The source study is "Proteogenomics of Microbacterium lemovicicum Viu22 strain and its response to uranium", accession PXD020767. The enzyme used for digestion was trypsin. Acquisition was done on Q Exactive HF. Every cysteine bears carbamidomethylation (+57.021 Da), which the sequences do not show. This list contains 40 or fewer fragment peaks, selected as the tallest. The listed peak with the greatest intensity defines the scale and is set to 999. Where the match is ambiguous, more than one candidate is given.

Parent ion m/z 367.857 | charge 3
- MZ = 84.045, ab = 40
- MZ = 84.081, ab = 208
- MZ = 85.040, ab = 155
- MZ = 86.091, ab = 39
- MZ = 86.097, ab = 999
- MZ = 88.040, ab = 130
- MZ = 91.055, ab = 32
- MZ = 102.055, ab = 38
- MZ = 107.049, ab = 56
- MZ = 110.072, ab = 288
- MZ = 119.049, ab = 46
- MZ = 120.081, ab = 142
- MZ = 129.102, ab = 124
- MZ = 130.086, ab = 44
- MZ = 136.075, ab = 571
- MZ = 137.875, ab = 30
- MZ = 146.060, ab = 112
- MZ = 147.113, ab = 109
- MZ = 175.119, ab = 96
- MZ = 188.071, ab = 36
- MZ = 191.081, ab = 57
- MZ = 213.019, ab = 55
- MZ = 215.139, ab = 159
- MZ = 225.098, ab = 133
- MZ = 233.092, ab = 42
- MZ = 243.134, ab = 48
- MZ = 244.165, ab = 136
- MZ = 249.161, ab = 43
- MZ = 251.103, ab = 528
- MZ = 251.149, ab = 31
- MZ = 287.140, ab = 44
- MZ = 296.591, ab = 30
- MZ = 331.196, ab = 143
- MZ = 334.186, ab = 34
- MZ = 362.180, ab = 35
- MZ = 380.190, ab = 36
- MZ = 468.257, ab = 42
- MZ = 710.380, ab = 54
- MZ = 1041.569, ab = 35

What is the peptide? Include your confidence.
#1 DYIELHSPK, probability 90%
#2 DYIEIHSPK, probability 10%
Leucine and isoleucine cannot be told apart here.

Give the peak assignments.
147.113 = y1, 244.165 = y2, 331.196 = y3, 468.257 = y4, 710.380 = y6, 129.102 = y1-H2O, 130.086 = y1-NH3, 88.040 = a1, 251.103 = a2, 362.180 = precursor-NH3+++, 215.139 = int(IE-CO), 225.098 = int(HS), 243.134 = int(IE), 251.149 = int(LH), 380.190 = int(ELH), 84.045 = immonium E-H2O, 84.081 = immonium K-NH3, 86.097 = immonium L/I, 102.055 = immonium E, 110.072 = immonium H, 136.075 = immonium Y

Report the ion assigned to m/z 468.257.
The identity of the m/z 468.257 peak is y4: the last 4 residues (HSPK), charge 1+.

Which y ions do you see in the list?
y1, y2, y3, y4 and y6.

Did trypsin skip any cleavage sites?
No missed cleavages.

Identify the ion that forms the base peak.
Assignment for m/z 86.097: immonium L/I, i.e. the immonium ion of leucine or isoleucine.